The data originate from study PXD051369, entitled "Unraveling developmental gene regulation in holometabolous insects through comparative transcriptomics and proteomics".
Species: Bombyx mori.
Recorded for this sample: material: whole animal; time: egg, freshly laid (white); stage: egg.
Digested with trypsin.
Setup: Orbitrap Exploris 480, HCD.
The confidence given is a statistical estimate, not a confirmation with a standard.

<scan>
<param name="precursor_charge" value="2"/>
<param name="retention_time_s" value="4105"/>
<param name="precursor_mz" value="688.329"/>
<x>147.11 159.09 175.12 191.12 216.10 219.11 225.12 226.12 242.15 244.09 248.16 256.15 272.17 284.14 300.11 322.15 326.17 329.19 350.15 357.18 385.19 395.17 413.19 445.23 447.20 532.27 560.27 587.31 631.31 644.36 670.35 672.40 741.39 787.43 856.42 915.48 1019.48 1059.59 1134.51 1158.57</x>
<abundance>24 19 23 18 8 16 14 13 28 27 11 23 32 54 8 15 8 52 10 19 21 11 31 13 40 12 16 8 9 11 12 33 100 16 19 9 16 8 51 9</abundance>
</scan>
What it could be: {"IQDYDPLSDGPR": 0.99}
Modified residues: none; Calculated monoisotopic mass: 1374.6416 Da; Explained intensity: 46%; Bond coverage: 7 of 11; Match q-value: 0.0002; Stretches of unproven order: I1-Q2, P6-D9
Annotation: 175.12 [y1], 216.10 [QD-CO internal], 225.12 [b2-NH3], 242.15 [b2], 244.09 [QD internal], 272.17 [y2], 326.17 [DPL internal], 329.19 [y3], 357.18 [b3], 741.39 [y7], 856.42 [y8], 1019.48 [y9], 1134.51 [y10]